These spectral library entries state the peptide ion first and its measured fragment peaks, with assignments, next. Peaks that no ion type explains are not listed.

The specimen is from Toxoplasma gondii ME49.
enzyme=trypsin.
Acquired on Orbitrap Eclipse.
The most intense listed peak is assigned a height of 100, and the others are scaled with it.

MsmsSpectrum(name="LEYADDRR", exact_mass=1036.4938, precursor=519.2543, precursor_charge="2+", x=[86.096, 102.055, 112.087, 136.076, 175.119, 207.113, 215.139, 235.108, 243.134, 281.142, 313.211, 314.194, 316.660, 331.221, 350.136, 389.187, 389.678, 398.192, 406.199, 428.237, 429.220, 446.248, 453.708, 462.713, 465.163, 477.237, 510.250, 510.740, 544.248, 561.273, 592.262, 614.305, 615.286, 632.314, 707.287, 777.362, 778.347, 795.375, 863.385, 906.403, 907.389, 924.416], i=[45, 4, 12, 28, 41, 4, 54, 8, 55, 4, 10, 8, 9, 61, 9, 3, 5, 100, 11, 6, 6, 12, 9, 33, 18, 5, 13, 5, 10, 4, 5, 6, 19, 8, 12, 10, 48, 12, 9, 5, 16, 3], annotation=["Imm-L/I", "Imm-E", "Imm-R-NH3", "Imm-Y", "y(1)", "internal YA-CO", "a(2)", "internal YA", "b(2)", "y(4)^2", "y(2)-H2O", "y(2)-NH3", "y(5)^2", "y(2)", "internal YAD", "y(6)-H2O^2", "y(6)-NH3^2", "y(6)^2", "b(3)", "y(3)-H2O", "y(3)-NH3", "y(3)", "y(7)-H2O^2", "y(7)^2", "internal YADD", "b(4)", "precursor-H2O^2", "precursor-NH3^2", "y(4)-NH3", "y(4)", "b(5)", "y(5)-H2O", "y(5)-NH3", "y(5)", "b(6)", "y(6)-H2O", "y(6)-NH3", "y(6)", "b(7)", "y(7)-H2O", "y(7)-NH3", "y(7)"])
Match confidence: 99%

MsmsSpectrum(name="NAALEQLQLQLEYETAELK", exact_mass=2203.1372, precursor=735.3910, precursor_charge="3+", x=[129.102, 136.075, 158.092, 186.087, 240.097, 257.124, 370.208, 484.277, 499.247, 561.323, 609.299, 627.309, 690.367, 723.369, 740.395, 853.429, 868.445, 982.471, 1095.555, 1206.594, 1223.613, 1336.688], i=[14, 45, 35, 38, 14, 61, 48, 14, 24, 49, 15, 47, 41, 23, 41, 87, 30, 99, 100, 35, 47, 42], annotation=["y(1)-H2O", "Imm-Y", "a(2)", "b(2)", "b(3)-NH3", "b(3)", "b(4)", "internal LEQL", "b(5)", "y(5)", "b(6)-H2O", "b(6)", "y(6)", "b(7)-NH3", "b(7)", "y(7)", "b(8)", "y(8)", "y(9)", "y(10)-NH3", "y(10)", "y(11)"])
Match confidence: 90%